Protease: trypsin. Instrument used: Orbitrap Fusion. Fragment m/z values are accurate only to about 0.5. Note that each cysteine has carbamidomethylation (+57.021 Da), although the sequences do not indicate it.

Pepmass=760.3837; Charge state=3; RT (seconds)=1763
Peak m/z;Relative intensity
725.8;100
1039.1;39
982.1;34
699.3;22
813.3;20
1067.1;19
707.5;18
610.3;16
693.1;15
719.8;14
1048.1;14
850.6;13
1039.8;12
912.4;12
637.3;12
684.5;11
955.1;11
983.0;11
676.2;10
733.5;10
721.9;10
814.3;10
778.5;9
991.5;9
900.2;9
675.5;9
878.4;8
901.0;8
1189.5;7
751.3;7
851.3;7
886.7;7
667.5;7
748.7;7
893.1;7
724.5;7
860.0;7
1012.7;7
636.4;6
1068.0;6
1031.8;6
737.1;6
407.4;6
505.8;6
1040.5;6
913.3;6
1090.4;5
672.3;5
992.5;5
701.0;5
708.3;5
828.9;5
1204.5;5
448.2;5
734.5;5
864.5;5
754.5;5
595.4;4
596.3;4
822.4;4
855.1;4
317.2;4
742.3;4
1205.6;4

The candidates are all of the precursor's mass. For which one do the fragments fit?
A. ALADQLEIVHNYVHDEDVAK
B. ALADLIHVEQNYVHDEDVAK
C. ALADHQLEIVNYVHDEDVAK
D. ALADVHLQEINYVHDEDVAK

C

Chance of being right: 99%
Fragment ions:
- y3, 317.2
- y6, 676.2
- y7, 813.3
- y8, 912.4
- y10, 1189.5
- y10(2+), 595.4
- y14(2+), 822.4
- y15(2+), 886.7
- y16(2+), 955.1
- y16(3+), 637.3
- y17(2+), 1012.7
- y18(2+), 1048.1
- y18(3+), 699.3
- b8, 878.4
- b9, 991.5
- b10, 1090.4
- b11, 1204.5
- b12(2+), 684.5
- b15(2+), 860.0
- b17(2+), 982.1
- b19(2+), 1067.1
- y18-H2O(2+), 1039.1
- b12-H2O(2+) or y17(3+), 675.5
- y7 13C, 814.3
- y8 13C, 913.3
- b9 13C, 992.5
- b11 13C, 1205.6